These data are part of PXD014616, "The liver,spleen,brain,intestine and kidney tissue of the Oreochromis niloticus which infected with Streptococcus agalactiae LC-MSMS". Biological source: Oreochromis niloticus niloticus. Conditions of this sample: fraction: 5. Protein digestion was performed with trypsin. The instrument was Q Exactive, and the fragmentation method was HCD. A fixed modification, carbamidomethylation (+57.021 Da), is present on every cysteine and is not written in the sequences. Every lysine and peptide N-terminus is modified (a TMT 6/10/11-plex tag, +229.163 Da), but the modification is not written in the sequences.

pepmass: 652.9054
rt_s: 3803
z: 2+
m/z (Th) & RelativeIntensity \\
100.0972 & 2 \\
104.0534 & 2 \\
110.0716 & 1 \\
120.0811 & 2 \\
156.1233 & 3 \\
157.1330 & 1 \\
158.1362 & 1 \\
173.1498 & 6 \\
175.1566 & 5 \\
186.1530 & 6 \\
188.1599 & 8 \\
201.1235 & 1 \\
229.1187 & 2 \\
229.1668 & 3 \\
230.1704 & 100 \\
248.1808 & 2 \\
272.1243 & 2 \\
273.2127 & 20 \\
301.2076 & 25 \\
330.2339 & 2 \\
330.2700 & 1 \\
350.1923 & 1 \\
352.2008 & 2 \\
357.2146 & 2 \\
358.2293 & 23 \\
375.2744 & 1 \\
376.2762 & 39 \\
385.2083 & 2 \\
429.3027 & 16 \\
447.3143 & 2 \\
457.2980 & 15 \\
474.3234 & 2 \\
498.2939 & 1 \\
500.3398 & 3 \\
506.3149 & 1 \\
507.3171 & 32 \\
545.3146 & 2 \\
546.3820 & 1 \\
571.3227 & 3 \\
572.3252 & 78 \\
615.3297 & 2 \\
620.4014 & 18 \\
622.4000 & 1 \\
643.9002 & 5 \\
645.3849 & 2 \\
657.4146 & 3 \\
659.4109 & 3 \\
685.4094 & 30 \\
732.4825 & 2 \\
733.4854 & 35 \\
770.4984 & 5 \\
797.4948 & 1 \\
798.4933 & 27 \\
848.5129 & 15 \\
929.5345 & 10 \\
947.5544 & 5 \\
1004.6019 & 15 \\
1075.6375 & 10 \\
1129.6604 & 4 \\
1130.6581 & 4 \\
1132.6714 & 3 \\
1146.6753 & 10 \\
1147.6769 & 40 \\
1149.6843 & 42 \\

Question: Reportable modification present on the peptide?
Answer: No reportable modification.

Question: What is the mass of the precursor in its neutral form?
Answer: 1303.796 Da, from (m/z − 1.00728) × 2.

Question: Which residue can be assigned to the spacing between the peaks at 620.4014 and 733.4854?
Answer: The gap is 113.0840, which matches leucine or isoleucine (L/I), residue mass 113.0841.

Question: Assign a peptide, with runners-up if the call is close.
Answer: AGVDLLMK (confidence 99%)

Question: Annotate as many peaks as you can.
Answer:
m/z 104.0534: immonium M
m/z 201.1235: DL-CO internal
m/z 229.1187: DL internal
m/z 230.1704: tag ion
m/z 272.1243: GVD internal
m/z 273.2127: a1
m/z 301.2076: b1
m/z 330.2339: a2
m/z 358.2293: b2
m/z 376.2762: y1
m/z 385.2083: GVDL internal
m/z 429.3027: a3
m/z 457.2980: b3
m/z 507.3171: y2
m/z 572.3252: b4
m/z 620.4014: y3
m/z 643.9002: p-H2O++
m/z 657.4146: a5
m/z 685.4094: b5
m/z 733.4854: y4
m/z 770.4984: a6
m/z 798.4933: b6
m/z 848.5129: y5
m/z 929.5345: b7
m/z 1004.6019: y7

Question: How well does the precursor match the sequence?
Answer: The computed m/z is 652.9042; the error is therefore +1.8 ppm.